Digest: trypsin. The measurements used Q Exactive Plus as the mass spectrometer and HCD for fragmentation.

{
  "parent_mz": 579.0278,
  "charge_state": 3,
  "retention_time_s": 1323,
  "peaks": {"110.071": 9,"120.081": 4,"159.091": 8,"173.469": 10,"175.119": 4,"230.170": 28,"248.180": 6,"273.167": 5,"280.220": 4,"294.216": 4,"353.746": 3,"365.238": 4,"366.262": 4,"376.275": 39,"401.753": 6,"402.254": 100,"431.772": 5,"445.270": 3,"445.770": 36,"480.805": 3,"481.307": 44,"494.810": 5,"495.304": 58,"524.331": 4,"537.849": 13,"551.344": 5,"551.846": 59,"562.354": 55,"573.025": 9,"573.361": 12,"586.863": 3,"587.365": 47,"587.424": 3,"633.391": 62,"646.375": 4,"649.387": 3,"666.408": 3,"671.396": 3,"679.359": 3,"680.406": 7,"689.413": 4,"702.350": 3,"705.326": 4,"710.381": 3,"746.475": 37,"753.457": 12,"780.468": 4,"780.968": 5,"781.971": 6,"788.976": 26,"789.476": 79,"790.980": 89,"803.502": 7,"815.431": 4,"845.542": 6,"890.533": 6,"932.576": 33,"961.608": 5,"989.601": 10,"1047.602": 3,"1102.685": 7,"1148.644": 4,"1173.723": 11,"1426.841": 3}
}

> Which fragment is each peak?
376.28: y1 +K[+229.1629], 562.35: y2 +W, 633.39: y3 +A, 746.48: y4 +L, 845.54: y5 +V, 932.58: y6 +S, 1047.60: y7 +D, 1148.64: y8 +T, 587.42: b1 +[+229.1629]-K[+229.1629], 294.22: b1++, 803.50: b3 +TD, 402.25: b3++, 890.53: b4 +S, 445.77: b4++, 989.60: b5 +V, 495.30: b5++, 1102.69: b6 +L, 551.85: b6++, 1173.72: b7 +A, 587.37: b7++, 680.41: b8++ +W, 273.17: y2-NH3++, 671.40: b8-H2O++, 961.61: a5, 573.03: precursor-H2O+++, 159.09: immonium W, 230.17: tag ion, 573.36: precursor-H2O+++ isotope

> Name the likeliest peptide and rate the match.
[+229.1629]-K[+229.1629]TDSVLAWK[+229.1629], very high

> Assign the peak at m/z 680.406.
At m/z 680.406: b8++, corresponding to the first 8 residues (KTDSVLAW), charge 2+.

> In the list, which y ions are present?
y1, y2, y3, y4, y5, y6, y7 and y8.

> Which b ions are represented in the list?
b1, b3, b4, b5, b6, b7 and b8.